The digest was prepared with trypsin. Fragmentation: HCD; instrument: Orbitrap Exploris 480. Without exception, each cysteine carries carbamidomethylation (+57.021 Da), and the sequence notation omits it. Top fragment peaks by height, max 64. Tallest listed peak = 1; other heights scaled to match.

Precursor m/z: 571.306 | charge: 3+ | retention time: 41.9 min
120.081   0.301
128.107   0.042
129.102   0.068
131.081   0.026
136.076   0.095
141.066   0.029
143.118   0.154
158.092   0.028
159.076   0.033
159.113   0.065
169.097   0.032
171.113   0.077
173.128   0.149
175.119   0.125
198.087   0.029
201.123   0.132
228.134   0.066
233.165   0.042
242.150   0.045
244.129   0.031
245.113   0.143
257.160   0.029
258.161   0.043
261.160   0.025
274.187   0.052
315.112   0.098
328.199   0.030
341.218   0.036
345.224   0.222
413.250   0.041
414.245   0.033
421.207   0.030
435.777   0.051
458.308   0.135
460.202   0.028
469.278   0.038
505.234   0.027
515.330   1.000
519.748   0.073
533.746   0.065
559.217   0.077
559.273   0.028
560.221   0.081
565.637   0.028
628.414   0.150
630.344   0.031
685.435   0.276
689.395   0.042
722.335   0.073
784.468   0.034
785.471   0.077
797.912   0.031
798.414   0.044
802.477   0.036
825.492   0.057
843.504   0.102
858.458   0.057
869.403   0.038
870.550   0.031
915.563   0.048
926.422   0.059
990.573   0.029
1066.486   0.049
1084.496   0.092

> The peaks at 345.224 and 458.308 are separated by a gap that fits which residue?
Gap of 113.084 observed, consistent with residue mass 113.084 for leucine or isoleucine (L/I).

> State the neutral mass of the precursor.
With 1.00728 as the proton mass, (m/z − 1.00728) × 3 = 1710.896 Da.

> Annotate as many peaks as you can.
[(175.119, "y1"), (274.187, "y2"), (345.224, "y3"), (458.308, "y4"), (515.330, "y5"), (628.414, "y6"), (685.435, "y7"), (843.504, "y9"), (990.573, "y10"), (201.123, "b2"), (559.273, "b5"), (722.335, "b6"), (869.403, "b7"), (926.422, "b8"), (1084.496, "b10"), (158.092, "y1-NH3"), (257.160, "y2-NH3"), (328.199, "y3-NH3"), (825.492, "y9-H2O"), (413.250, "y9-H2O 2+"), (797.912, "y15-H2O 2+"), (798.414, "y15-NH3 2+"), (505.234, "b9-H2O 2+"), (1066.486, "b10-H2O"), (533.746, "b10-H2O 2+"), (173.128, "a2"), (131.081, "internal GT-CO"), (141.066, "internal GT-H2O"), (143.118, "internal GL-CO"), (159.076, "internal GT"), (171.113, "internal GL"), (242.150, "internal GIA"), (244.129, "internal DK"), (460.202, "internal TDKD"), (120.081, "Imm-F"), (136.076, "Imm-Y")]

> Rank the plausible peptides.
VTDKDYFGTGLGIAVR
Estimated confidence: 0.99
Looks chimeric with: VQLLGSGSILR (2+), giving b2 228.134, b3 341.218, y7 689.395, y8 802.477, y9 915.563